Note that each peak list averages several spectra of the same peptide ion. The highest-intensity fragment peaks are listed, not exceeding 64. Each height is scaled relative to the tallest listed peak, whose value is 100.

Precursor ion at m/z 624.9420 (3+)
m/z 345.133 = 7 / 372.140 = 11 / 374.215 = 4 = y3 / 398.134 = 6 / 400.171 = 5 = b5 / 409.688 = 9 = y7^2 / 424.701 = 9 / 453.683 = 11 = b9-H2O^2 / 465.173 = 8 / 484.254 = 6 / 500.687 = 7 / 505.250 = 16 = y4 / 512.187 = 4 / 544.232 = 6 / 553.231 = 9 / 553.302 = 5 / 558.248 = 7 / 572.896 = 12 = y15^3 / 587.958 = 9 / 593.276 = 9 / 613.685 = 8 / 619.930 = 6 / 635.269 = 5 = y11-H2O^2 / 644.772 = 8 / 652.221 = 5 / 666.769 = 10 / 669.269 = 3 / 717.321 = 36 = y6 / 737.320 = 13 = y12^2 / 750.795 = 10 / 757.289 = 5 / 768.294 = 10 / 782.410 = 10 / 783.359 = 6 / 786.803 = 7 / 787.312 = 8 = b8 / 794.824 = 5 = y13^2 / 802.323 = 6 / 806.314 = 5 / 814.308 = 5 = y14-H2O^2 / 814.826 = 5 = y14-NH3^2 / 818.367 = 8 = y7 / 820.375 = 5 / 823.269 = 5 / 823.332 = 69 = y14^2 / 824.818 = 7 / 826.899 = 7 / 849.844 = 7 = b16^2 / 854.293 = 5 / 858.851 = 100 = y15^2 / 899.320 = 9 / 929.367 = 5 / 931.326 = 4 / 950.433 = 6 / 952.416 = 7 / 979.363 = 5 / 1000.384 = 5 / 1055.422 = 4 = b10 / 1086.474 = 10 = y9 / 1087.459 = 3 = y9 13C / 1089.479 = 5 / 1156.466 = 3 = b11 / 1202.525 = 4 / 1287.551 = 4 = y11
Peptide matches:
* GVAGDWSNHMTPDMAQR (0.99)
Calculated monoisotopic mass: 1871.8043 Da; Intensity explained: 55%; Backbone bonds with an ion: 11 of 16; Stretches of unproven order: G1-V2, S7-N8, H9-M10, P12-D13, A15-Q16

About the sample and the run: Organism: Zea mays. Note that fragmentation was by CID.